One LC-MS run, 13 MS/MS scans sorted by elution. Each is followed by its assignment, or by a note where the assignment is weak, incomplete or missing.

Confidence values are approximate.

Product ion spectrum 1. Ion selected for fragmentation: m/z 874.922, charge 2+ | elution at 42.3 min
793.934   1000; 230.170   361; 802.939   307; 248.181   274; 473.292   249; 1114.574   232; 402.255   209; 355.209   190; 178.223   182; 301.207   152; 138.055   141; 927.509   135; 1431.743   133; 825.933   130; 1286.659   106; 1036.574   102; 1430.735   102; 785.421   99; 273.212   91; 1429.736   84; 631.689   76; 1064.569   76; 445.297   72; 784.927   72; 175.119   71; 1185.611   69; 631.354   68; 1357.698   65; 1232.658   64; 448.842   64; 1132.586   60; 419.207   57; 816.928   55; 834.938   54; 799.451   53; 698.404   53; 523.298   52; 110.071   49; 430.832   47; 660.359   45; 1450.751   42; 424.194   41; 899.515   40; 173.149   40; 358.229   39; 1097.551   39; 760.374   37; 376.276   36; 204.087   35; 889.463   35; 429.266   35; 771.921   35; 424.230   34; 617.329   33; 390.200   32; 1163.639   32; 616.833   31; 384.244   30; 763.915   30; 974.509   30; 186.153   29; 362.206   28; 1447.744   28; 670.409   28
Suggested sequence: (+229.16)-ATAPQTQHVS(+79.97)PM(+15.99)R, probability 99%
What each peak is: 110.07 (H immonium); 175.12 (y1); 230.17 (tag ion); 273.21 (a1); 301.21 (b1); 355.21 (y3-CH4SO); 384.24 (b2-H2O); 402.26 (b2); 419.21 (y3); 445.30 (a3); 473.29 (b3); 616.83 (b10-H3PO4++); 617.33 (b10-H3PO4++ isotope); 670.41 (a5); 698.40 (b5); 799.45 (b6); 825.93 (p-H3PO4++); 899.52 (a7); 927.51 (b7); 1036.57 (a8); 1064.57 (b8); 1163.64 (b9); 1232.66 (b10-H3PO4)

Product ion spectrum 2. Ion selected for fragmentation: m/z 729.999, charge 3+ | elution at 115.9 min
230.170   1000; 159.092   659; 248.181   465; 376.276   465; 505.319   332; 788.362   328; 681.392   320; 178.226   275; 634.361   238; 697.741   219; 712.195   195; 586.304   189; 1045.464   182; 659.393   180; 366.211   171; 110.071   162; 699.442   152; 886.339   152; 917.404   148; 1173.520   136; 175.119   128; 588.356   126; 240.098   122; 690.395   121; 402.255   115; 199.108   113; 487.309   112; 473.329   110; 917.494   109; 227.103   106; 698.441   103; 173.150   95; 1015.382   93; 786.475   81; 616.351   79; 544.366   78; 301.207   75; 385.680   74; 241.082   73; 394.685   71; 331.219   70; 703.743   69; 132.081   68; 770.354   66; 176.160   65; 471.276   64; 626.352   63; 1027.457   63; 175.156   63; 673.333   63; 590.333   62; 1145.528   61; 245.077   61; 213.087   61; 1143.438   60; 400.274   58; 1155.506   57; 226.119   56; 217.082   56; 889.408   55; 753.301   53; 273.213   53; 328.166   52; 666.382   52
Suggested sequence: (+229.16)-TAS(+79.97)DSDEQQWPEEK(+229.16), probability 95%
What each peak is: 159.09 (W immonium); 199.11 (int(PE-CO)); 217.08 (int(DE-CO)); 227.10 (int(PE)); 230.17 (tag ion); 245.08 (int(DE)); 331.22 (b1); 366.21 (y4++); 376.28 (y1); 402.26 (b2); 471.28 (b3-H3PO4); 487.31 (y2-H2O); 505.32 (y2); 586.30 (b4-H3PO4); 616.35 (y3-H2O); 634.36 (y3); 673.33 (b5-H3PO4); 753.30 (b5-H2O); 788.36 (b6-H3PO4); 886.34 (b6); 917.40 (b7-H3PO4); 917.49 (y5); 1015.38 (b7); 1045.46 (b8-H3PO4); 1143.44 (b8); 1173.52 (b9-H3PO4)

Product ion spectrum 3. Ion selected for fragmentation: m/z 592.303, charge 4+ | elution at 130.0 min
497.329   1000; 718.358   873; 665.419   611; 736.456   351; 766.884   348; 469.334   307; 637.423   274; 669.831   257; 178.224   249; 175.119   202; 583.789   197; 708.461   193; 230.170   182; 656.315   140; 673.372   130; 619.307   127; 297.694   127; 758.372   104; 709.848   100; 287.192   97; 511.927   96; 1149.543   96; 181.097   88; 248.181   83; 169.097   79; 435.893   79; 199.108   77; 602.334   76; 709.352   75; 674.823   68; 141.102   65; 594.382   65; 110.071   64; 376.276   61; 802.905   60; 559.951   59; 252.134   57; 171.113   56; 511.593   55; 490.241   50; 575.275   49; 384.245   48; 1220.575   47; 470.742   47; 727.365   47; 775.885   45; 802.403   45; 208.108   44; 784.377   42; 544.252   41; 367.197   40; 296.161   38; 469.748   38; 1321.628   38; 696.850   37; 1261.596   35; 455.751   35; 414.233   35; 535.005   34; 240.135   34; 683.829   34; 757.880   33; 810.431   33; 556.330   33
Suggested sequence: (+229.16)-GPLPAAPPTAPERQPS(+79.97)WER, probability 99%
What each peak is: 141.10 (int(PA-CO)); 169.10 (int(PA)); 171.11 (int(PT-CO)); 175.12 (y1); 181.10 (int(PT-H2O)); 199.11 (int(PT)); 230.17 (tag ion); 240.14 (int(PAA)); 287.19 (b1); 296.16 (int(PPT)); 367.20 (int(APPT)); 384.25 (b2); 469.33 (a3); 470.74 (y7-H3PO4++); 490.24 (y3); 497.33 (b3); 544.25 (y13+++); 583.79 (y9-H3PO4++); 594.38 (b4); 619.31 (y10-H3PO4++); 637.42 (a5); 656.32 (y5-H3PO4); 665.42 (b5); 669.83 (y11-H3PO4++); 708.46 (a6); 718.36 (y12-H3PO4++); 736.46 (b6); 766.88 (y13-H3PO4++); 784.38 (y6-H3PO4); 802.40 (y14-H3PO4++); 802.91 (y14-H3PO4++ isotope)

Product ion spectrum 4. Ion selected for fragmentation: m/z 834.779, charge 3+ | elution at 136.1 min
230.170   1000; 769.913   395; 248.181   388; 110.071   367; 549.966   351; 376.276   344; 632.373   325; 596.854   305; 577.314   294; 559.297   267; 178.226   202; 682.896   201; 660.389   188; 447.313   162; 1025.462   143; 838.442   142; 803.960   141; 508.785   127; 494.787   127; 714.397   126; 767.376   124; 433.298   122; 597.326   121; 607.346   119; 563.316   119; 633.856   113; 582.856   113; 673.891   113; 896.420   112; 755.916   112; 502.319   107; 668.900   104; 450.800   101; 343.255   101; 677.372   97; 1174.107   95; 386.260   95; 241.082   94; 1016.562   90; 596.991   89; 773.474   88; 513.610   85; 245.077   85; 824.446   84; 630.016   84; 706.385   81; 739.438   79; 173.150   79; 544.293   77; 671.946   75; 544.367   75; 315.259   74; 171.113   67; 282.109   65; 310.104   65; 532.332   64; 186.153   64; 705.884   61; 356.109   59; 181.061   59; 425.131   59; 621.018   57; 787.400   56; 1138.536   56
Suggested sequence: (+229.16)-LAK(+229.16)EYEATLEEC(+57.02)C(+57.02)AK(+229.16), probability 99%
What each peak is: 230.17 (tag ion); 315.26 (a1); 343.26 (b1); 376.28 (y1); 447.31 (y2); 450.80 (b4++); 532.33 (b5++); 596.85 (b6++); 607.35 (y3); 632.37 (b7++); 673.89 (b8-H2O++); 682.90 (b8++); 739.44 (b9++); 767.38 (y4); 803.96 (b10++); 896.42 (y5); 1025.46 (y6); 1138.54 (y7)

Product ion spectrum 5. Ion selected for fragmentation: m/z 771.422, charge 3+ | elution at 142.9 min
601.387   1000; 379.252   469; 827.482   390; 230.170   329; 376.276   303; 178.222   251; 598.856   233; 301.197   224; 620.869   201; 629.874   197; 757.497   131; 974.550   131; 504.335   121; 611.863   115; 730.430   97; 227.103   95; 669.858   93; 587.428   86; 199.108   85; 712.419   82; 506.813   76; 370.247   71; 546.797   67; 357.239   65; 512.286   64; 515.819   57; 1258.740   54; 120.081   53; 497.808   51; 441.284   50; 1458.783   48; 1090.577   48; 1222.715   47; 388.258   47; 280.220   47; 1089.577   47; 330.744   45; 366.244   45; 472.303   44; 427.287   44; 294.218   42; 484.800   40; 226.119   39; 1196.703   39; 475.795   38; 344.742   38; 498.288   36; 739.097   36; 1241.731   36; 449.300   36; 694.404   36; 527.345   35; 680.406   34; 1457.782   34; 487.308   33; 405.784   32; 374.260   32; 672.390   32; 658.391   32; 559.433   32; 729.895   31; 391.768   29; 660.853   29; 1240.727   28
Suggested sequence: (+229.16)-K(+229.16)TS(+79.97)PASLDFPEPQK(+229.16), probability 98%
What each peak is: 120.08 (F immonium); 199.11 (int(PE-CO)); 226.12 (int(PQ)); 227.10 (int(PE)); 230.17 (tag ion); 294.22 (b1++); 301.20 (y3++); 344.74 (b2++); 376.28 (y1); 379.25 (b3-H3PO4++); 487.31 (y2-NH3); 504.34 (y2); 506.81 (b6-H3PO4++); 512.29 (b5++); 546.80 (b6-H2O++); 559.43 (a1); 587.43 (b1); 601.39 (y3); 620.87 (b8-H3PO4++); 660.85 (b8-H2O++); 669.86 (b8++); 694.40 (b9-H3PO4++); 712.42 (y4-H2O); 730.43 (y4); 757.50 (b3-H3PO4); 827.48 (y5); 974.55 (y6); 1089.58 (y7); 1090.58 (y7 isotope); 1240.73 (b8-H3PO4); 1241.73 (b8-H3PO4 isotope); 1457.78 (y11); 1458.78 (y11 isotope)

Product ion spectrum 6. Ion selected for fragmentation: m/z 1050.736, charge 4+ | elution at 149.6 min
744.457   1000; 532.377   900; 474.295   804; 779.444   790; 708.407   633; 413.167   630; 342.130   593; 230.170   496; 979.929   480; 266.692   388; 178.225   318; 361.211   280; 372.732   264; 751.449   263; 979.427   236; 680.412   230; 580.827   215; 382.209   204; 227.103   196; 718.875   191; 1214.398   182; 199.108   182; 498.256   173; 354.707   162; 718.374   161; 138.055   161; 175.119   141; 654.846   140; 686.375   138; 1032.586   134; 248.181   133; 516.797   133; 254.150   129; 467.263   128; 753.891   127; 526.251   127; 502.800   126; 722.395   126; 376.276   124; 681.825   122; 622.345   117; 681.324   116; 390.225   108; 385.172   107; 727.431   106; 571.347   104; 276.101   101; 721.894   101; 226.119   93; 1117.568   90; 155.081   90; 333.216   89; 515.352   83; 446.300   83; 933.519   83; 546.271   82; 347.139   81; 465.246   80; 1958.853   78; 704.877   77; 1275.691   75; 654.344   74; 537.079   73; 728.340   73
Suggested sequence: (+229.16)-MLPHAPGVQM(+15.99)QAIPEDAIPEES(+79.97)GDEDEEDPDK(+229.16)R, probability 99%
What each peak is: 155.08 (int(PG)); 175.12 (y1); 199.11 (int(PE-CO)); 226.12 (int(APG)); 227.10 (int(PE)); 230.17 (tag ion); 254.15 (int(PGV)); 266.69 (y2++); 276.10 (int(QM(+15.99))); 333.22 (a1); 342.13 (int(PED)); 347.14 (int(M(+15.99)QA)); 354.71 (b4++); 361.21 (b1); 372.73 (y4++); 382.21 (int(PGVQ)); 390.23 (b5++); 413.17 (int(PEDA)); 446.30 (a2); 467.26 (b7++); 474.30 (b2); 515.35 (y2-NH3); 516.80 (b8++); 526.25 (int(PEDAI)); 532.38 (y2); 571.35 (b3); 580.83 (b9++); 654.34 (b10++); 680.41 (a4); 681.32 (y9++); 681.83 (y9++ isotope); 708.41 (b4); 718.37 (b11++); 718.88 (b11++ isotope); 727.43 (y4-NH3); 744.46 (y4); 751.45 (a5); 753.89 (b12++); 779.44 (b5); 933.52 (b7); 979.43 (y15-H3PO4++); 979.93 (y15-H3PO4++ isotope); 1032.59 (b8); 1117.57 (y7)

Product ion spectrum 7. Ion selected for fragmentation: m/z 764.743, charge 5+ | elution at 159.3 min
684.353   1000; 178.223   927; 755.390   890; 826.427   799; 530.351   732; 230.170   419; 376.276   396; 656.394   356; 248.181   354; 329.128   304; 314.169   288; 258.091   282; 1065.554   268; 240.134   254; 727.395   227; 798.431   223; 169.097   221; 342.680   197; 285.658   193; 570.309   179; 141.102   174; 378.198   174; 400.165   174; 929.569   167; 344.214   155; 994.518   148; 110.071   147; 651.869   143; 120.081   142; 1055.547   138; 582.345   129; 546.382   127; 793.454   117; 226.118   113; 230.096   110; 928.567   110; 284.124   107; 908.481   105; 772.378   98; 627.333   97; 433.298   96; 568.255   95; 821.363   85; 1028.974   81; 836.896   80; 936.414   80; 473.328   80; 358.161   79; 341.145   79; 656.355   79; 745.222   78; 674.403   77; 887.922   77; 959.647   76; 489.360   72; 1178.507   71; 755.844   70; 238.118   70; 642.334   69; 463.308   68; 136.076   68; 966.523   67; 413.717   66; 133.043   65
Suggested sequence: (+229.16)-GGPEGGAAPAAPC(+57.02)AAGSGPADTEMEEVFDHGS(+79.97)PGK(+229.16), probability 99%
What each peak is: 110.07 (H immonium); 120.08 (F immonium); 133.04 (C(cam) immonium); 141.10 (int(AP-CO)); 169.10 (int(AP)); 226.12 (int(GPA)); 230.10 (int(PC(+57.02)-CO)); 230.17 (tag ion); 240.13 (int(AAP)); 258.09 (int(PC(+57.02))); 284.12 (int(GPE)); 329.13 (int(APC(+57.02))); 341.15 (int(GPEG)); 344.21 (b2); 358.16 (int(EEV)); 376.28 (y1); 400.17 (int(FDH)); 433.30 (y2); 530.35 (y3); 568.26 (y8-H2O++); 570.31 (b4); 627.33 (b5); 642.33 (y10-H3PO4++); 656.36 (a6); 656.39 (y5-H3PO4); 684.35 (b6); 727.40 (a7); 755.39 (b7); 755.84 (y11++); 772.38 (y12-H3PO4++); 793.45 (y6-H3PO4); 798.43 (a8); 821.36 (y12++); 826.43 (b8); 836.90 (y13-H3PO4++); 908.48 (y7-H3PO4); 936.41 (y14++); 966.52 (a10); 994.52 (b10); 1028.97 (y17-H3PO4++); 1055.55 (y8-H3PO4); 1065.55 (b11); 1178.51 (y20++)

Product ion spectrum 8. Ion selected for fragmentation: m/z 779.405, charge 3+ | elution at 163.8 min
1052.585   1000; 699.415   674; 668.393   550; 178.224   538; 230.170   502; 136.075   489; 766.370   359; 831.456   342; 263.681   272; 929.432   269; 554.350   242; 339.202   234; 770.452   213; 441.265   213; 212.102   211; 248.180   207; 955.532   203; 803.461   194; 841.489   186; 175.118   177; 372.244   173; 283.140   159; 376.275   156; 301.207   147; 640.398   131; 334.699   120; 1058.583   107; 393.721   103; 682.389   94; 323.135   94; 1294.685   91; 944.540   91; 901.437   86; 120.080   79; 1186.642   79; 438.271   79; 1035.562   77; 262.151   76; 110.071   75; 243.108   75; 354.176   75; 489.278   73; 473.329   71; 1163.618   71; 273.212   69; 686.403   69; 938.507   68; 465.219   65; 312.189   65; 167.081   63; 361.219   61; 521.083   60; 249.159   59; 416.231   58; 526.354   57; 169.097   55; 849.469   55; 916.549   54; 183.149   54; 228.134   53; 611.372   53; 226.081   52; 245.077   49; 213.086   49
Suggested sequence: (+229.16)-AAS(+79.97)LNYLNQPNAAPLQVSR, probability 99%
What each peak is: 136.08 (Y immonium); 169.10 (int(AP)); 175.12 (y1); 212.10 (int(PN)); 228.13 (int(LN)); 230.17 (tag ion); 243.11 (int(NQ)); 262.15 (y2); 273.21 (a1); 283.14 (int(PNA)); 301.21 (b1); 339.20 (int(PLQ)); 354.18 (int(PNAA)); 361.22 (y3); 372.24 (b2); 438.27 (int(PLQV)); 441.27 (b3-H3PO4); 489.28 (y4); 554.35 (b4-H3PO4); 668.39 (b5-H3PO4); 682.39 (y6-NH3); 699.42 (y6); 766.37 (b5); 770.45 (y7); 831.46 (b6-H3PO4); 841.49 (y8); 901.44 (a6); 929.43 (b6); 938.51 (y9-NH3); 944.54 (b7-H3PO4); 955.53 (y9); 1035.56 (y10-NH3); 1052.59 (y10); 1058.58 (b8-H3PO4); 1163.62 (y11-NH3); 1186.64 (b9-H3PO4); 1294.69 (y12)

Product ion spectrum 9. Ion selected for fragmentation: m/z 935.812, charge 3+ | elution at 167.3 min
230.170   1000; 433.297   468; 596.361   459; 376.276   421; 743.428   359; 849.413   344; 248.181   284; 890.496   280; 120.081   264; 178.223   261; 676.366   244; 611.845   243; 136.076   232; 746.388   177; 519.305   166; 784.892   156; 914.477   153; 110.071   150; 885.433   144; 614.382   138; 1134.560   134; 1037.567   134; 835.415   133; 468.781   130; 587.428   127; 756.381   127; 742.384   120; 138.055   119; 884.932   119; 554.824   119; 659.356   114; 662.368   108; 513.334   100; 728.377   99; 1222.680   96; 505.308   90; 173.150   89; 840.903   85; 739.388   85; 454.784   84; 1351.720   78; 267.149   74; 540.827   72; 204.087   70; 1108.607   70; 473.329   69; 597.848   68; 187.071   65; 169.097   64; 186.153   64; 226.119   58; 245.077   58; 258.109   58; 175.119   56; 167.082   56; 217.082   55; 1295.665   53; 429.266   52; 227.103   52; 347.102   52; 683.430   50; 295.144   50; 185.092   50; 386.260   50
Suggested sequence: (+229.16)-K(+229.16)YGETANEC(+57.02)GEAFFFYGK(+229.16), probability 99%
What each peak is: 120.08 (F immonium); 136.08 (Y immonium); 187.07 (int(GE)); 230.17 (tag ion); 258.11 (int(GEA)); 267.15 (int(FF-CO)); 295.14 (int(FF)); 347.10 (int(EC(+57.02)G)); 376.28 (y1); 433.30 (y2); 468.78 (b4++); 519.31 (b5++); 554.82 (b6++); 587.43 (b1); 596.36 (y3); 611.85 (b7++); 676.37 (b8++); 743.43 (y4); 756.38 (b9++); 784.89 (b10++); 840.90 (b11-NH3++); 849.41 (b11++); 884.93 (b12++); 885.43 (b12++ isotope); 890.50 (y5); 1037.57 (y6); 1108.61 (y7); 1222.68 (b7); 1351.72 (b8)

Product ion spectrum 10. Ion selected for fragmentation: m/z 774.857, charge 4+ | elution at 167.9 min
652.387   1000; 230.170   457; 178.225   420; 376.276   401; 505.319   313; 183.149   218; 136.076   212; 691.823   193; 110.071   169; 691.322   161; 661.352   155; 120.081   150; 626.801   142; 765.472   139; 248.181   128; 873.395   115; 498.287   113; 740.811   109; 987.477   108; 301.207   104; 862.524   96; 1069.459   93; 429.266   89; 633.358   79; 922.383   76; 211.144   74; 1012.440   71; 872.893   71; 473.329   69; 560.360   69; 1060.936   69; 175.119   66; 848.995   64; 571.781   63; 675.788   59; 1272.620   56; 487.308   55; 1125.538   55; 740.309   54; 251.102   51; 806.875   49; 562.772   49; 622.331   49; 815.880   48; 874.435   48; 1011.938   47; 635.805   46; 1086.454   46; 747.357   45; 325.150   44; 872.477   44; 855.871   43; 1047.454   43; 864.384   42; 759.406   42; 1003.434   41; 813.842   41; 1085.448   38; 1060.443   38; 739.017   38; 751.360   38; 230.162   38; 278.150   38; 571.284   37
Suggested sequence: (+229.16)-AQS(+79.97)YPDNHQEFTDYDNPIFEK(+229.16), probability 99%
What each peak is: 110.07 (H immonium); 120.08 (F immonium); 136.08 (Y immonium); 183.15 (int(PI-CO)); 211.14 (int(PI)); 230.17 (tag ion); 301.21 (b1); 376.28 (y1); 429.27 (b2); 487.31 (y2-H2O); 498.29 (b3-H3PO4); 505.32 (y2); 562.77 (b8-H3PO4++); 626.80 (b9-H3PO4++); 652.39 (y3); 661.35 (b4-H3PO4); 675.79 (b9++); 691.32 (b10-H3PO4++); 691.82 (b10-H3PO4++ isotope); 740.31 (b10++); 765.47 (y4); 813.84 (b11++); 862.52 (y5); 872.89 (b13-H3PO4++); 873.40 (b13-H3PO4++ isotope); 987.48 (b7-H3PO4); 1011.94 (b15-H3PO4++); 1012.44 (b15-H3PO4++ isotope); 1060.94 (b15++); 1085.45 (b7); 1086.45 (b7 isotope)

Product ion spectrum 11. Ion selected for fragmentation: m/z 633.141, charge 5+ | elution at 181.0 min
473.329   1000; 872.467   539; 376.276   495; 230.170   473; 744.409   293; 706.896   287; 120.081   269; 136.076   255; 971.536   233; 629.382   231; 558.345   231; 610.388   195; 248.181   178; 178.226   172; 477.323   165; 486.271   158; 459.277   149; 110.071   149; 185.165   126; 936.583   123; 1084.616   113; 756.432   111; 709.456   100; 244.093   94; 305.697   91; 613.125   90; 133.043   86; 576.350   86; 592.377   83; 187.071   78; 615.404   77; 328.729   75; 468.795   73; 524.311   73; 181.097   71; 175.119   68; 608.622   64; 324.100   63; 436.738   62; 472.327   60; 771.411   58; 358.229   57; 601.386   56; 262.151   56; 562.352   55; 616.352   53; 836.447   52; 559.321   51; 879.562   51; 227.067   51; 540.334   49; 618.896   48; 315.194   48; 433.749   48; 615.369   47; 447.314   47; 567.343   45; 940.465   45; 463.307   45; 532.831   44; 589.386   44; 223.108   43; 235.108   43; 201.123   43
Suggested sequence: (+229.16)-QTVADQVLVGSYC(+57.02)VFSNQGGLVHPK(+229.16), probability 99%
What each peak is: 110.07 (H immonium); 120.08 (F immonium); 133.04 (C(cam) immonium); 136.08 (Y immonium); 187.07 (int(AD)); 201.12 (int(TV)); 230.17 (tag ion); 235.11 (int(FS)); 244.09 (int(DQ)); 305.70 (y3++); 324.10 (int(YC(+57.02))); 358.23 (b1); 376.28 (y1); 459.28 (b2); 468.80 (y7++); 473.33 (y2); 524.31 (y8-NH3++); 540.33 (b3-H2O); 558.35 (b3); 592.38 (y3-H2O); 601.39 (a4); 610.39 (y3); 629.38 (b4); 706.90 (y11++); 709.46 (y4); 744.41 (b5); 756.43 (y12++); 836.45 (y13++); 872.47 (b6); 879.56 (y6); 936.58 (y7); 971.54 (b7); 1084.62 (b8)

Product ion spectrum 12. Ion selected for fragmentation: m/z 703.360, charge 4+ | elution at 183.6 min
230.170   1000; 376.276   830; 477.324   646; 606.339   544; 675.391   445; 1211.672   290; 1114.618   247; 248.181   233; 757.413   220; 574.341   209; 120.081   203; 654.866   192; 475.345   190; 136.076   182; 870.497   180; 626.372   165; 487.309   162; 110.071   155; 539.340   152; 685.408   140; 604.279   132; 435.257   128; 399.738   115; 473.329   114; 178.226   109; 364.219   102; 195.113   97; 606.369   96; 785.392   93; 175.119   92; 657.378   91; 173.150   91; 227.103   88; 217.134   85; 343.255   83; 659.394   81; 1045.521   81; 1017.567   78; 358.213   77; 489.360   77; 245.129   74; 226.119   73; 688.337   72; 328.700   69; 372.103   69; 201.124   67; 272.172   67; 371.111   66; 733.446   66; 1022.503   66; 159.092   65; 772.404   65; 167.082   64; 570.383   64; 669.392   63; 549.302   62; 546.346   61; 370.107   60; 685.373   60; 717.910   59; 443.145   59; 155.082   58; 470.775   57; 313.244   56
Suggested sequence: (+229.16)-AAAAAAAAAAAAASVGGTIPGPGPGGGQS(+79.97)PR, probability 40%; (+229.16)-AAAAAAAAAAAAAS(+79.97)VGGTIPGPGPGGGQSPR, probability 10%; (+229.16)-AAAAAAAAAAAAASVGGT(+79.97)IPGPGPGGGQSPR, probability 5%; (+229.16)-LAEDEEAEQAGEGPALPAGSSLRQR, probability 5%
What each peak is (top candidate): 175.12 (y1); 230.17 (tag ion); 272.17 (y2); 1045.52 (y12-H3PO4)

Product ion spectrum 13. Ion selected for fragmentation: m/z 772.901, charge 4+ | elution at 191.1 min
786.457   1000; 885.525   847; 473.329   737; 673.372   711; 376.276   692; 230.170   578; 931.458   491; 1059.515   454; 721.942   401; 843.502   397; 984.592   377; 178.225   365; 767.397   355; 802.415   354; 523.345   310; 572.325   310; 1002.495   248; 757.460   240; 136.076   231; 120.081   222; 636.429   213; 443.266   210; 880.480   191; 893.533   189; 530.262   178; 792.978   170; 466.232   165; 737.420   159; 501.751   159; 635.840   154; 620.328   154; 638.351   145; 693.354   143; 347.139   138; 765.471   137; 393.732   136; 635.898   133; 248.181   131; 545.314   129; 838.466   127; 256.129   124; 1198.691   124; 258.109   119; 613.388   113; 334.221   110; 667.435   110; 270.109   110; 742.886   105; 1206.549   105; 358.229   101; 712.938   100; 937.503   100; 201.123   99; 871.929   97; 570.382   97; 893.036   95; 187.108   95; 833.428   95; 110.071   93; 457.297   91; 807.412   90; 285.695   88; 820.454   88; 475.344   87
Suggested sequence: (+229.16)-QVDTEEAGM(+15.99)VTAATASNVK(+229.16)AS(+79.97)PK(+229.16), probability 98%
What each peak is: 201.12 (int(VT)); 230.17 (tag ion); 258.11 (int(EAG)); 358.23 (b1); 376.28 (y1); 457.30 (b2); 473.33 (y2); 572.33 (b3); 613.39 (y4-H3PO4); 635.90 (y8-H3PO4++); 673.37 (b4); 693.35 (y4-H2O); 721.94 (y10-H3PO4++); 757.46 (y11-H3PO4++); 792.98 (y12-H3PO4++); 802.42 (b5); 843.50 (y13-H3PO4++); 893.04 (y14-H3PO4++); 893.53 (y14-H3PO4++ isotope); 931.46 (b6); 1002.50 (b7); 1059.52 (b8); 1206.55 (b9)

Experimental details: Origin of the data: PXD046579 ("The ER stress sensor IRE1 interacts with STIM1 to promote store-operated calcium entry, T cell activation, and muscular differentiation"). Biological source: Mus musculus. Sample conditions: strain: mouse embryonic fibroblasts; material: cells; medium: 25 mM glucose medium; extract: Fe-NTA phosphopeptide enrichment; mixed genotypes: IRE1 knockout and IRE1 knockout with IRE1-HA re-expression. Peptides were produced with trypsin as the protease. Which instrument and fragmentation? Orbitrap Fusion Lumos and HCD.